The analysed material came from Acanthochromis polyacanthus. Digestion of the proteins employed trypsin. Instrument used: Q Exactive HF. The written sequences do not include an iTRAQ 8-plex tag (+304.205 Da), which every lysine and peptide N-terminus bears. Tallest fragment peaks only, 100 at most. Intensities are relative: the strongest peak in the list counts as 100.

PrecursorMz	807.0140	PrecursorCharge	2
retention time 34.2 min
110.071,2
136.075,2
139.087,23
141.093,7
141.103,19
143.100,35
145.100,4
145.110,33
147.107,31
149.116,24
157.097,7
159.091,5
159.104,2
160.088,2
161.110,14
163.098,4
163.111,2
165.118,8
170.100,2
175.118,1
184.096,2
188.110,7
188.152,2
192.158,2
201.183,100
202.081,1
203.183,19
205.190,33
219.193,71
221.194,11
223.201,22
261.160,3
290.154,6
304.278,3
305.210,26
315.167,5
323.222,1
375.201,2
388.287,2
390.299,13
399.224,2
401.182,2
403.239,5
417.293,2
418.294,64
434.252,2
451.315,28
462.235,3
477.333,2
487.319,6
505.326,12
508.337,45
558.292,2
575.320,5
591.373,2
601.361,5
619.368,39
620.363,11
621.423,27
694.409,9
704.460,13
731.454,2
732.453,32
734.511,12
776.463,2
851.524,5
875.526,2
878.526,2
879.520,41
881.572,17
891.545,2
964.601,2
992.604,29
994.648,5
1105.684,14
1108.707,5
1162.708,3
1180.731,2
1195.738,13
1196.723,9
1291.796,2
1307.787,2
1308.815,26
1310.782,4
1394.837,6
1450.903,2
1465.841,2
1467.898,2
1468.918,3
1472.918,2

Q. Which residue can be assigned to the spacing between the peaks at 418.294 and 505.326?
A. The difference is 87.032, which corresponds to serine (S), residue mass 87.032.

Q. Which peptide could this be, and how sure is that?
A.
1. LSNIFIIGK | 99%

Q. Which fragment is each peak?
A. 451.315: y_1, 508.337: y_2, 621.423: y_3, 734.511: y_4, 881.572: y_5, 994.648: y_6, 1108.707: y_7, 1195.738: y_8, 418.294: b_1, 505.326: b_2, 619.368: b_3, 732.453: b_4, 879.520: b_5, 992.604: b_6, 1105.684: b_7, 1162.708: b_8, 487.319: b_2-H2O, 601.361: b_3-H2O, 390.299: a_1, 477.333: a_2, 591.373: a_3, 704.460: a_4, 851.524: a_5, 315.167: int(SNI), 375.201: int(NIF), 462.235: int(SNIF), 305.210: cleaved tag